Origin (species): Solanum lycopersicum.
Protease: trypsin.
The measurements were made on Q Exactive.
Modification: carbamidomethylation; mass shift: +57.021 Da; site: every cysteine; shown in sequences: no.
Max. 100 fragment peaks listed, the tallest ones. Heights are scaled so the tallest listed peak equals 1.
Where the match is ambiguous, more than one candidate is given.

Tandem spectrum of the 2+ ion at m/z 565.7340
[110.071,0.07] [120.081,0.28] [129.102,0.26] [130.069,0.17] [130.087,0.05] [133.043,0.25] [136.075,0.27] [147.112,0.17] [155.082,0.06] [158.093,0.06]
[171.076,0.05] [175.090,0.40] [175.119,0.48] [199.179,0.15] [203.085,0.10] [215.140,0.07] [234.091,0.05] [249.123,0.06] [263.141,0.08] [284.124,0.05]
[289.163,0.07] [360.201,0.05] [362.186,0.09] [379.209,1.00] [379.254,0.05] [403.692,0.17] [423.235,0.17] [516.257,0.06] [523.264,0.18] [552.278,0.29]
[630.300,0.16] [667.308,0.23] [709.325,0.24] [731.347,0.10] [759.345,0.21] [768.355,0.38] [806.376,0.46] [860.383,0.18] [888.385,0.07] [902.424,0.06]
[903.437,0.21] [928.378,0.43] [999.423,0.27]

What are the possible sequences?
MACTDEFTR
Posterior probability: 99%
Not ruled out: nothing close

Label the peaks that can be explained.
  120.08 imm(F)
  133.04 imm(C(cam))
  158.09 y1-NH3
  175.09 a2
  175.12 y1
  203.09 b2
  423.24 y3
  552.28 y4
  667.31 y5
  768.36 y6
  928.38 y7
  999.42 y8

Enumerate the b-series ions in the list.
b2.

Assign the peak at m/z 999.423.
The peak at m/z 999.423 comes from y8, that is, the last 8 residues (ACTDEFTR), charge 1+.